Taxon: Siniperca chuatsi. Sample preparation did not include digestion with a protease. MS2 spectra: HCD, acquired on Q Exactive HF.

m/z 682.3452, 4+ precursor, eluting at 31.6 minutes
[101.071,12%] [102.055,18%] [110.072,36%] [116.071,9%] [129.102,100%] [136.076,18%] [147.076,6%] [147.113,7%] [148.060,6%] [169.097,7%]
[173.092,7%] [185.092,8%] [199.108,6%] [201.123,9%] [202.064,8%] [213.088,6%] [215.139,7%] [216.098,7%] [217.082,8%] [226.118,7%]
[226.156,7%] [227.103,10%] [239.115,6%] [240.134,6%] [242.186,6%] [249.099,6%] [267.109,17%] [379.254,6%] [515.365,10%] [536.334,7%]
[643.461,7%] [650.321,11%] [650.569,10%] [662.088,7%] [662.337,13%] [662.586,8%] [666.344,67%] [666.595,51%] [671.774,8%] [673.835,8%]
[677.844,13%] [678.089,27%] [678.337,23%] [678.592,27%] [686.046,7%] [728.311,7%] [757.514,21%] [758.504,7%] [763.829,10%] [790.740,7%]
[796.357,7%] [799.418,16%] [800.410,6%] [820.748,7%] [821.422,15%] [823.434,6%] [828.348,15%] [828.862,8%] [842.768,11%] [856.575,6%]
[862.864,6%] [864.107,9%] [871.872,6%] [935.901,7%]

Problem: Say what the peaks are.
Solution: y1 147.113 | y4 515.365 | y5 643.461 | y6 757.514 | y6²⁺ 379.254 | y7 856.575 | y9²⁺ 536.334 | y21³⁺ 820.748 | b2 267.109 | b11²⁺ 671.774 | b12²⁺ 728.311 | b13²⁺ 763.829 | b14²⁺ 828.348 | b15²⁺ 871.872 | b16²⁺ 935.901 | y1-H2O 129.102 | b2-H2O 249.099 | b15-H2O²⁺ 862.864 | a2 239.115 | precursor-CH4SO⁴⁺ 666.344 | precursor-H2O⁴⁺ 677.844 | precursor-NH3⁴⁺ 678.089 | immonium Q 101.071 | immonium E 102.055 | immonium H 110.072 | precursor-CH4SO⁴⁺+i 666.595 | precursor-NH3⁴⁺+i 678.337 | precursor-NH3⁴⁺+2i 678.592

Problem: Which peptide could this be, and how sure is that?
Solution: HEM(+15.99)EEAQERADIAESQVNKLRVK - very high

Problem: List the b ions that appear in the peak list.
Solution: b2, b11, b12, b13, b14, b15 and b16.

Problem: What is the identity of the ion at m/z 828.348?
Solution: m/z 828.348, ion b14²⁺, the first 14 residues (HEMEEAQERADIAE), charge 2+.